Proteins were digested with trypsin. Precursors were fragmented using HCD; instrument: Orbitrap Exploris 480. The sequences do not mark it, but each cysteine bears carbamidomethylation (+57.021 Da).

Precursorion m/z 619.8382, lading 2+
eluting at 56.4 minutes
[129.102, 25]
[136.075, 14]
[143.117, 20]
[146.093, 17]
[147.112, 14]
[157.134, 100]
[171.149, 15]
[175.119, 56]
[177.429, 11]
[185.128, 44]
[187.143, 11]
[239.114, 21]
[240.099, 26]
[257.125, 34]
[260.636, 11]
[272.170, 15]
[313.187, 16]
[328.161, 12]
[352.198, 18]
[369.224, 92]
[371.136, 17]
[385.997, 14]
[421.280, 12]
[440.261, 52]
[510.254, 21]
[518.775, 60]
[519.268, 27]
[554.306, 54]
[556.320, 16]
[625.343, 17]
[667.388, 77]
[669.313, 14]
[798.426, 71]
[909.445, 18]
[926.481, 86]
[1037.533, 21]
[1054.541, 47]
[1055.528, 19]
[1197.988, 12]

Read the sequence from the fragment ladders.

A precursor at m/z 619.8382 with charge 2+ means a neutral mass of 1237.662 Da.

Starting from water plus a proton (19.018), the y series reads from the C-terminus:
y1 175.119: +156.101 = R
y2 272.170: +97.051 = P
y3 369.224: +97.054 = P
y4 440.261: +71.037 = A
y5 554.306: +114.045 = N
y6 667.388: +113.082 = L/I
y7 798.426: +131.038 = M
y8 926.481: +128.055 = Q
y9 1054.541: +128.060 = Q
Taking the last y ion from MH+ leaves 184.13 = a gap that fits A + L/I (order open)

Take a proton (1.007) as the start and read the b series from the N-terminus:
b2 185.128: +184.121 = a gap that fits A + L/I (order open)
b3 313.187: +128.059 = Q

Sequence with mass gaps: [184.121 Da]QQMLNAPPR. Mass does not tell L from I, so L stands for either.

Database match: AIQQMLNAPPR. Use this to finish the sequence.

184.121: AI, 184.121 by calculation
The peptide's calculated mass is 1237.660 Da.

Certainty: 0.99
Ion assignments: 157.134 (a2), 175.119 (y1), 185.128 (b2), 257.125 (internal QQ), 272.170 (y2), 313.187 (b3), 352.198 (y3-NH3), 369.224 (y3), 440.261 (y4), 519.268 (y9-NH3^2+), 554.306 (y5), 667.388 (y6), 798.426 (y7), 926.481 (y8), 1054.541 (y9)